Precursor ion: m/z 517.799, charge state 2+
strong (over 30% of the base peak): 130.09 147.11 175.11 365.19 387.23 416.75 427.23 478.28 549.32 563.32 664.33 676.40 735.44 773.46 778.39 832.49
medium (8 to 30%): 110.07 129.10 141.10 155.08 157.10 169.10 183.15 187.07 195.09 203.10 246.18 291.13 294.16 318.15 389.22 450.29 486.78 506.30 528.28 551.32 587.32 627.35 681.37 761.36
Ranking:
1) TTPALSFAVK, almost certain
Modifications: none
Molecular formula: C48H79N11O14
Protein: Phosphoglucomutase/phosphomannomutase alpha/beta/alpha domain I (Celly_2561, F0RIN4)
Protein's organism: Cellulophaga lytica
Precursor neutral mass: 1033.583 Da
Identified fragments: 147.11 [y1], 246.18 [y2], 551.32 [y5], 735.44 [y7], 832.49 [y8], 416.75 [y8++], 203.10 [b2], 129.10 [y1-H2O], 130.09 [y1-NH3], 175.11 [a2], 587.32 [internal PALSFA]
Probable co-eluting peptide: HGVAIADNPLGPYVK/3 at m/z 517.62, with 195.09 [b2], 294.16 [b3], 365.19 [b4], 478.28 [b5], 506.30 [y4], 549.32 [b6], 563.32 [y5], 676.40 [y6], 773.46 [y7], 778.39 [b8]

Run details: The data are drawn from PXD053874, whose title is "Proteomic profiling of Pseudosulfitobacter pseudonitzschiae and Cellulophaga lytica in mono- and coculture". Species in the dataset: Cellulophaga lytica and Pseudosulfitobacter pseudonitzschiae. Recorded for this sample: material: cells from agar colonies; medium: RMAR agar (1.2% agar). Peptides were produced with trypsin as the protease. Instrument and fragmentation method: Orbitrap Exploris 480, HCD.